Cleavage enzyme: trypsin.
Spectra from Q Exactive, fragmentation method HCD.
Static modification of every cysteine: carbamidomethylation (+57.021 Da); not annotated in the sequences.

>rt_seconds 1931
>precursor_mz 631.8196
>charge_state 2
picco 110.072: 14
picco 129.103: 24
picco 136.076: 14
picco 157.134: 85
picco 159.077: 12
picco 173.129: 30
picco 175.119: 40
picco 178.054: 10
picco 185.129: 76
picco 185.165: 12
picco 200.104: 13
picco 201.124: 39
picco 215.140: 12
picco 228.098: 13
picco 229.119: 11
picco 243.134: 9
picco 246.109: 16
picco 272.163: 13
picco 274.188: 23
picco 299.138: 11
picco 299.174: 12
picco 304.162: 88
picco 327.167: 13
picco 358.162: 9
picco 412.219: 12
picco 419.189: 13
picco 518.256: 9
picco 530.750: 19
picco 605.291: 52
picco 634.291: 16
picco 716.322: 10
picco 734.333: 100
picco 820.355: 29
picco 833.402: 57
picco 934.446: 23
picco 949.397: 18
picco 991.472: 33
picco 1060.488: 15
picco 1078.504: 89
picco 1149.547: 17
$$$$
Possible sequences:
1. LASGTVESVDER: confident
Calculated mass: 1261.6150 Da
Error: +7.6 ppm
Bond coverage: 11 of 11
Measured neutral mass: 1261.625 Da
Peptide ends: one end was not made by the enzyme
Residues the ladder does not order: none
Annotated peaks: y6 = 734.333, y10 = 1078.504, y2 = 304.162, a2 = 157.134, b2 = 185.129, y7 = 833.402, y5 = 605.291, y1 = 175.119, int(TV) = 201.124, y9 = 991.472, int(TV-CO) = 173.129, y8 = 934.446, y10-H2O++ = 530.750, y11 = 1149.547, int(SGT) = 246.109, y10-H2O = 1060.488, int(SGT-H2O) = 228.098, y3 = 419.189, b3 = 272.163, b5-H2O = 412.219, int(AS) = 159.077, int(VE) = 229.119, y6-H2O = 716.322, y4 = 518.256